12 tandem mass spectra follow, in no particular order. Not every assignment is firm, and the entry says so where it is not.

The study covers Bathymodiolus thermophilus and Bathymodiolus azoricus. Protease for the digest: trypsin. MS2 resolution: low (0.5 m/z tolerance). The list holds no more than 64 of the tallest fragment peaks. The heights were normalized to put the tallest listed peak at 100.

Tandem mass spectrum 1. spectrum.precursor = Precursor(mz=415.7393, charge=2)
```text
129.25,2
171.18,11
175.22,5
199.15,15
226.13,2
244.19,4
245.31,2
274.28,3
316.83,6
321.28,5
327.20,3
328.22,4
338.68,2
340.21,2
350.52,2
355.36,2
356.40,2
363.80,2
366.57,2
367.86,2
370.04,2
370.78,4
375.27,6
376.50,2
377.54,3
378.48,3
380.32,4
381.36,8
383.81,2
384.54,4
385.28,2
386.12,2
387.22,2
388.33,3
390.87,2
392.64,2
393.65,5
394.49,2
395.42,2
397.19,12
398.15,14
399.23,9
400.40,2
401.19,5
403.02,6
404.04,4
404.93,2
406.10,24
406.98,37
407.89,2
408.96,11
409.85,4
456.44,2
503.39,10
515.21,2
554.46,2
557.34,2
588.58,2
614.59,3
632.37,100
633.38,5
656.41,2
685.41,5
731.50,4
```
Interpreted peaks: 171.18 a2, 175.22 y1, 199.15 b2, 274.28 y2, 328.22 b3, 375.27 y3, 406.98 parent-H2O^2, 503.39 y4, 557.34 b5, 632.37 y5, 633.38 y5 M+1, 656.41 b6, 731.50 y6
Likeliest peptide: VVEQTVR
ID confidence: almost certain
Other contenders: -
Bonds covered: 6 of 6 | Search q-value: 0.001

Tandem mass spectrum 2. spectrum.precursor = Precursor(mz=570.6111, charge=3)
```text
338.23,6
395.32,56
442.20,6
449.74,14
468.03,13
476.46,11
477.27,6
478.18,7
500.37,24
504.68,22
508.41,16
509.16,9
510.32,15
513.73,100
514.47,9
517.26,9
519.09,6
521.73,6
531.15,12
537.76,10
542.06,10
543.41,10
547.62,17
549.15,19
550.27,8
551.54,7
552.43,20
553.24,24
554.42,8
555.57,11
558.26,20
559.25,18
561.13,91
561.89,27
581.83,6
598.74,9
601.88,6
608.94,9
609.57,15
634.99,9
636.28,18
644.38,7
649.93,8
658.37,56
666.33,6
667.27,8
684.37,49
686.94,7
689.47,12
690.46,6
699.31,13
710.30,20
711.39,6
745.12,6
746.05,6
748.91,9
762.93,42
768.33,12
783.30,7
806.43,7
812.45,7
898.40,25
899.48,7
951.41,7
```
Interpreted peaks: 338.23 y2, 395.32 y3, 442.20 b4, 449.74 y7^2, 508.41 y4, 513.73 y8^2, 537.76 b9^2, 553.24 b5-H2O, 554.42 b5-H2O M+1, 601.88 b10^2, 634.99 y10^2, 636.28 y5, 658.37 b11^2, 666.33 b6-H2O, 667.27 b6-NH3, 684.37 b6, 686.94 b12^2, 699.31 y11^2, 748.91 y12^2, 768.33 b13^2, 783.30 y6, 812.45 b7, 898.40 y7, 899.48 y7 M+1
Likeliest peptide: VNVEEIQDM[Oxidation]QIGYR
ID confidence: almost certain
Other contenders: -
Bonds covered: 11 of 13 | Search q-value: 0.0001

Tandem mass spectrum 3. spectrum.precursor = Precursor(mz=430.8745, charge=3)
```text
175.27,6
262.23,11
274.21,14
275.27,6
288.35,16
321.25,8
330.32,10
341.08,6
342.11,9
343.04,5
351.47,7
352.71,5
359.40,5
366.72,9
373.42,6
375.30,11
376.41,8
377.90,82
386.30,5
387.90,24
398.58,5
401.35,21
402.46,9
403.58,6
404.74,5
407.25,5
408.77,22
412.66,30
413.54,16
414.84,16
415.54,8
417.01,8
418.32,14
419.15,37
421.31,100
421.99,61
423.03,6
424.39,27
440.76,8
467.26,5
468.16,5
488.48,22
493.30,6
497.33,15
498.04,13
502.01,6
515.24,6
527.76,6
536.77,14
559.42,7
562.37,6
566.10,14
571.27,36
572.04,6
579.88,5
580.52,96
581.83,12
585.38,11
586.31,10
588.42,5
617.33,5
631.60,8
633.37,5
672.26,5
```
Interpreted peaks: 175.27 y1, 288.35 y2, 366.72 b7^2, 401.35 y3, 488.48 y4, 536.77 y10^2, 559.42 y5, 580.52 y11^2, 617.33 b6
Likeliest peptide: MSSHSSDASIIR
ID confidence: almost certain
Other contenders: -
Bonds covered: 8 of 11 | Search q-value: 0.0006

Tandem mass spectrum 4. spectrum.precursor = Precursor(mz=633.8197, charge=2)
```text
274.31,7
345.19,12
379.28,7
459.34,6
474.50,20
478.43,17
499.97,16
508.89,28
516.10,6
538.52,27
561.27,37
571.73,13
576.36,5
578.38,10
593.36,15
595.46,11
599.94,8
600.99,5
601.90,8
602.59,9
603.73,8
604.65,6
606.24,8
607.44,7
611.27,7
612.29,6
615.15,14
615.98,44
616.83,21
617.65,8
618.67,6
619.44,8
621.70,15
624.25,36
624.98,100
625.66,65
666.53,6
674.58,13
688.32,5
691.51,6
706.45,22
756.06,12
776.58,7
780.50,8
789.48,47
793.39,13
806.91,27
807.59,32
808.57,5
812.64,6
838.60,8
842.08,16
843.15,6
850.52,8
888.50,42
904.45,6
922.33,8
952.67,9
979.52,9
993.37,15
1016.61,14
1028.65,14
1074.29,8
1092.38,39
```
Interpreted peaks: 274.31 y2, 345.19 y3, 379.28 b3, 474.50 y4, 478.43 b4, 508.89 y9^2, 561.27 y5, 576.36 b5-NH3, 593.36 b5, 624.98 parent-H2O^2, 674.58 y6, 688.32 b6-H2O, 706.45 b6, 789.48 y7, 793.39 b7, 888.50 y8, 904.45 b8-H2O, 922.33 b8, 993.37 b9, 1016.61 y9, 1092.38 b10
Likeliest peptide: SYQVDLSEAVR
ID confidence: almost certain
Other contenders: -
Bonds covered: 9 of 10 | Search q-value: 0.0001

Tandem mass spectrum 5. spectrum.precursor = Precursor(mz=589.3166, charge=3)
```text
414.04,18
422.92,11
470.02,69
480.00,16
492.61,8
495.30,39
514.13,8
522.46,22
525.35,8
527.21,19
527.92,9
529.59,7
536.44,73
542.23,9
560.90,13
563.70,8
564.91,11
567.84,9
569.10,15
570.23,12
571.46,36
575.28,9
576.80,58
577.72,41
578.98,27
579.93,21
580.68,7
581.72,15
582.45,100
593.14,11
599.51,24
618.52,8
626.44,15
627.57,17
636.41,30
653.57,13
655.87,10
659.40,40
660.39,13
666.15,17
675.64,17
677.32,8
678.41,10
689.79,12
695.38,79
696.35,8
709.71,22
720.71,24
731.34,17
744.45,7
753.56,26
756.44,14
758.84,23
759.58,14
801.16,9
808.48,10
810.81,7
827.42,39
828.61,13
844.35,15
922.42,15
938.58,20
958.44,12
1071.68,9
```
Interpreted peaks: 422.92 b8^2, 480.00 b9^2, 495.30 y4, 536.44 b10^2, 582.45 y5, 593.14 b11^2, 618.52 y11^2, 636.41 b12^2, 677.32 y6-H2O, 678.41 y6-NH3, 695.38 y6, 696.35 y6 M+1, 731.34 b7, 744.45 b14-H2O^2, 753.56 b14^2, 808.48 y7, 810.81 b15^2, 844.35 b8, 922.42 y8, 958.44 b9, 1071.68 b10
Likeliest peptide: SKSVEEALNILSFSNK
ID confidence: almost certain
Other contenders: -
Bonds covered: 9 of 15 | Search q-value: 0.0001

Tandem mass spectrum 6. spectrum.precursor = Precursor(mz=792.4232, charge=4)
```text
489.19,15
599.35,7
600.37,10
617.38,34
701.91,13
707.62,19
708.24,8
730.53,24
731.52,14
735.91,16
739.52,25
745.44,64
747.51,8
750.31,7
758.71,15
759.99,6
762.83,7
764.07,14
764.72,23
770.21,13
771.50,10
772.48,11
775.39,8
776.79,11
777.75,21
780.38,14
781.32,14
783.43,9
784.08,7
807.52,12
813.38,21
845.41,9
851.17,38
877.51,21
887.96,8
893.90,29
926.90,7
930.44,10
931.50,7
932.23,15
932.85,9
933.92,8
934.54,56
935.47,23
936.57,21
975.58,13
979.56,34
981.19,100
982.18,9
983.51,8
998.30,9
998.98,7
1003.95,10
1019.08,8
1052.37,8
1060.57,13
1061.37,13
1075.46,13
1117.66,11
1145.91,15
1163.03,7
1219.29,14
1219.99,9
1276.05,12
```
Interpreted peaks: 489.19 y4, 599.35 y5-H2O, 600.37 y5-NH3, 617.38 y5, 730.53 y6, 731.52 y6 M+1, 745.44 b20^3, 813.38 b7-H2O or b22^3, 851.17 b23^3, 877.51 y7, 893.90 y24^3 or b24^3, 934.54 y8, 935.47 y8 M+1, 979.56 b26^3, 981.19 y26^3, 1060.57 b19^2, 1145.91 b21^2, 1219.29 b22^2, 1276.05 b23^2
Likeliest peptide: ILM[Oxidation]NDIDLAHISKPVLSENIGFLQQEGR
ID confidence: highly likely
Other contenders: -
Bonds covered: 8 of 27 | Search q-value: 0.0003

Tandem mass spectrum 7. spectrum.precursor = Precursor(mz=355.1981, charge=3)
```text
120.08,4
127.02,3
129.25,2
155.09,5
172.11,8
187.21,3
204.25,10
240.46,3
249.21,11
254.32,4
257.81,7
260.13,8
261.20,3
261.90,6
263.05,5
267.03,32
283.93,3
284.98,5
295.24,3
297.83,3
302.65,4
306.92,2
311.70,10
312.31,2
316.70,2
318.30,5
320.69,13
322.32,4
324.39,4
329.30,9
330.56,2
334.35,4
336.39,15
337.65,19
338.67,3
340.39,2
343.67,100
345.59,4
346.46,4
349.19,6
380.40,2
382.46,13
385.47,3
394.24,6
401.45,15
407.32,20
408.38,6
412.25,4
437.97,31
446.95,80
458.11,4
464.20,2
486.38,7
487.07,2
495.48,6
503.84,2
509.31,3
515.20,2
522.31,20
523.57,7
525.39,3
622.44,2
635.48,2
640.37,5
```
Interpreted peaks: 120.08 imm. F, 172.11 b2, 204.25 y3^2, 260.13 y2, 329.30 b6^2, 336.39 y8^3, 382.46 y6^2, 407.32 y3, 408.38 y3 M+1, 437.97 y7-H2O^2, 446.95 y7^2, 522.31 y4, 635.48 y5
Likeliest peptide: GNEKLDFLK
ID confidence: almost certain
Other contenders: -
Bonds covered: 7 of 8 | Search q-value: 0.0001

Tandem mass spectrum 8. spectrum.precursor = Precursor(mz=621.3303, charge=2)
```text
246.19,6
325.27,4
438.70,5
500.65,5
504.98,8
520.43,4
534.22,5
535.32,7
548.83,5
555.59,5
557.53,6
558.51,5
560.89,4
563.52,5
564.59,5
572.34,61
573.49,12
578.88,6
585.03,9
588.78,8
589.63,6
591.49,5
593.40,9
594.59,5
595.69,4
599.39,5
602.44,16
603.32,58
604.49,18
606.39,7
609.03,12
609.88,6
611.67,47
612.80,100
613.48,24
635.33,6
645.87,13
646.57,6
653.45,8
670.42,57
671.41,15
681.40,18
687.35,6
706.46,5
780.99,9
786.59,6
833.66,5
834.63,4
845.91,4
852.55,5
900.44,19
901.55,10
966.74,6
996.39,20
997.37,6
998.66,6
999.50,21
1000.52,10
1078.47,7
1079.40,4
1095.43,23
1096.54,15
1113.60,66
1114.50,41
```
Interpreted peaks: 246.19 y2, 325.27 b3-NH3, 572.34 y4, 573.49 y4 M+1, 612.80 parent-H2O^2, 653.45 b6-NH3, 670.42 b6, 671.41 b6 M+1, 687.35 y5, 786.59 y6, 900.44 y7, 901.55 y7 M+1, 996.39 b8, 997.37 b8 M+1, 999.50 y8, 1000.52 y8 M+1, 1078.47 b9-NH3, 1079.40 b9-NH3 M+1, 1095.43 b9, 1096.54 b9 M+1, 1113.60 y9, 1114.50 y9 M+1
Likeliest peptide: KNVNVDYYVK
ID confidence: almost certain
Other contenders: -
Bonds covered: 8 of 9 | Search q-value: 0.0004

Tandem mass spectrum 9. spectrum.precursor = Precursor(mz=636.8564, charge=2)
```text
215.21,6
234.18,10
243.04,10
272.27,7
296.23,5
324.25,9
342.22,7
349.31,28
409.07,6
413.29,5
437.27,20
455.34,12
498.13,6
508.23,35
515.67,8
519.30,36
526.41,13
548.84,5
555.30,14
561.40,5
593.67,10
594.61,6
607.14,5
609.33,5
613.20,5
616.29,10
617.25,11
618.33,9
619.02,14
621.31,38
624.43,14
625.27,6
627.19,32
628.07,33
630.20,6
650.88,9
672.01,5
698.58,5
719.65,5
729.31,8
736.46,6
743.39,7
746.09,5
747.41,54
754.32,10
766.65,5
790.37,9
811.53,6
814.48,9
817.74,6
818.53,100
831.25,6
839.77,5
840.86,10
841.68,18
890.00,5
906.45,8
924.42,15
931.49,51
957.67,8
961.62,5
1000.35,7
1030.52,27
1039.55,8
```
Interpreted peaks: 215.21 a2, 234.18 y2, 243.04 b2, 324.25 b3-H2O, 342.22 b3, 349.31 y3, 437.27 b4-H2O, 455.34 b4, 508.23 b5-H2O, 519.30 y5, 526.41 b5, 616.29 y6-H2O, 617.25 y6-NH3, 621.31 b6-H2O, 628.07 parent-H2O^2, 729.31 y7-H2O, 736.46 b7-H2O, 747.41 y7, 754.32 b7, 811.53 b8, 818.53 y8, 906.45 b9-H2O, 924.42 b9, 931.49 y9, 1030.52 y10, 1039.55 b10
Likeliest peptide: ELVIALDGLDSK
ID confidence: almost certain
Other contenders: -
Bonds covered: 8 of 11 | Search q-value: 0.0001

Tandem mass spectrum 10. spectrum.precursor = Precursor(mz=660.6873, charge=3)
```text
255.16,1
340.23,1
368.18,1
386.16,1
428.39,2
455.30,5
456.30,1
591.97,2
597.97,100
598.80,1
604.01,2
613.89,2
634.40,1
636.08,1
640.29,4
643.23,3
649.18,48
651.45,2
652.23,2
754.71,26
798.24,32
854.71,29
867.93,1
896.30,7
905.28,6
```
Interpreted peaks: 455.30 b5-H2O, 456.30 b5-H2O M+1, 604.01 y16^3, 754.71 y13^2, 798.24 y14^2, 854.71 y15^2, 905.28 y16^2
Likeliest peptide: GNTLSPALGQVTHFPVWR
ID confidence: about even
Other contenders: -

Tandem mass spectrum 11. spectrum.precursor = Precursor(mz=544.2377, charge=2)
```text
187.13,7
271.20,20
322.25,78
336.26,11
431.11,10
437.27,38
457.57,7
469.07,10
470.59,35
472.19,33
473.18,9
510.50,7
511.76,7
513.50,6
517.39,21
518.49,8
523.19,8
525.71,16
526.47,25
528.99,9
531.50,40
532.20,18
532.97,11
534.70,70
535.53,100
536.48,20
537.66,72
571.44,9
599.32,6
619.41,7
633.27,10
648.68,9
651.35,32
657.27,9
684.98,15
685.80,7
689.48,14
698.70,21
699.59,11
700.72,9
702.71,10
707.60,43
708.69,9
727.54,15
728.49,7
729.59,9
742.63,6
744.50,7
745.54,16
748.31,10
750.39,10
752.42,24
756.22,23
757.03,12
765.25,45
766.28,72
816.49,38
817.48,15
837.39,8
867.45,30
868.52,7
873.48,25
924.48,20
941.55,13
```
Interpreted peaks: 322.25 y2, 336.26 b3, 437.27 y3 or b4, 535.53 parent-H2O^2, 633.27 b6-H2O, 651.35 y5, 748.31 b7-H2O, 752.42 y6, 766.28 b7, 867.45 y7, 868.52 y7 M+1, 924.48 y8
Likeliest peptide: YGDTDVDFR
ID confidence: almost certain
Other contenders: -
Bonds covered: 5 of 8 | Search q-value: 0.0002

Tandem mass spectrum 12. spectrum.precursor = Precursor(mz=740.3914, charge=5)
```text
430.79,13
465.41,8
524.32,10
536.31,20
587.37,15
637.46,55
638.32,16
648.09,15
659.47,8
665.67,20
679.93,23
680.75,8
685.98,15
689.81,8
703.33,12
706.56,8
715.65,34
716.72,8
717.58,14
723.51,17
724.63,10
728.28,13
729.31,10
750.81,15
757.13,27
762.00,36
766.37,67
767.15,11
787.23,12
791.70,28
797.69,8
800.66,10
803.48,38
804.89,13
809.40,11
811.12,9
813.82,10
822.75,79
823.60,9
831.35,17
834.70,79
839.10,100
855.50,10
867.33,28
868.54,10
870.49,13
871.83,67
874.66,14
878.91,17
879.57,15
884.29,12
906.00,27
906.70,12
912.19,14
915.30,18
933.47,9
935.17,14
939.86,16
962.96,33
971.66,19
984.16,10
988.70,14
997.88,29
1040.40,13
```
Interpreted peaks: 465.41 y4, 536.31 y5, 637.46 y6, 638.32 y6 M+1, 706.56 y14-H2O^2, 715.65 y14^2, 766.37 y15^2, 822.75 y16^2, 915.30 b19^2, 971.66 b20^2
Likeliest peptide: NTMPAGIAGADDEKASGIELIITRPLGGAQLTANFGK
ID confidence: highly likely
Other contenders: -
Bonds covered: 8 of 36 | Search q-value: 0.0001